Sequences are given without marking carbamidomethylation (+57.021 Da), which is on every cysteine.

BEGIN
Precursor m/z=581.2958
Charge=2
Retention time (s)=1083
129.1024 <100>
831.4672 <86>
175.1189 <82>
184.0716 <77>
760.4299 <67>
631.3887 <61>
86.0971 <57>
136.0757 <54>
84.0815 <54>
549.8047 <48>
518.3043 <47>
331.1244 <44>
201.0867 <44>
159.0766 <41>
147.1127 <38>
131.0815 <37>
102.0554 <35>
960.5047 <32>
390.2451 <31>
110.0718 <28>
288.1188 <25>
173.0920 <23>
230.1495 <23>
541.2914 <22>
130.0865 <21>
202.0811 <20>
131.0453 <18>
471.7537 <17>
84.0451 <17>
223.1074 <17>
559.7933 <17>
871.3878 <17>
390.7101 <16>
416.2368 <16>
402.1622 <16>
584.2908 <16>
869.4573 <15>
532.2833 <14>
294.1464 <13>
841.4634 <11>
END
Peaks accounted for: 175.1189 y1 | 390.2451 y3 | 518.3043 y4 | 631.3887 y5 | 760.4299 y6 | 831.4672 y7 | 416.2368 y7++ | 960.5047 y8 | 131.0453 b1 | 202.0811 b2 | 331.1244 b3 | 402.1622 b4 | 471.7537 y8-H2O++ | 184.0716 b2-H2O | 173.0920 internal-AE-CO | 201.0867 internal-AE | 84.0451 imm. E-H2O | 84.0815 imm. K-NH3 | 86.0971 imm. L/I | 102.0554 imm. E
First choice: [+43.0058]-SAEAELQSKR
Probability: 99%
Alternative assignments: none
Modifications: carbamylation on the N-terminus
Formula: C46H80N16O19
Theoretical neutral mass: 1160.5786 Da
Error: -1.3 ppm
Share of listed intensity explained: 60%
Backbone bonds with an ion: 8 of 9
Observed mass: 1160.577 Da
Order not shown by the fragments: S8-K9

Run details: The origin of the sample is Homo sapiens. Conditions of this sample: material: lung tissue; clinical group: lung squamous cell carcinoma tumor; method: label-free LC-MS/MS, Q Exactive, basic reversed-phase fractionation; fraction: bRPLC fraction 07. Proteins were cut into peptides with trypsin. Frag. method: HCD.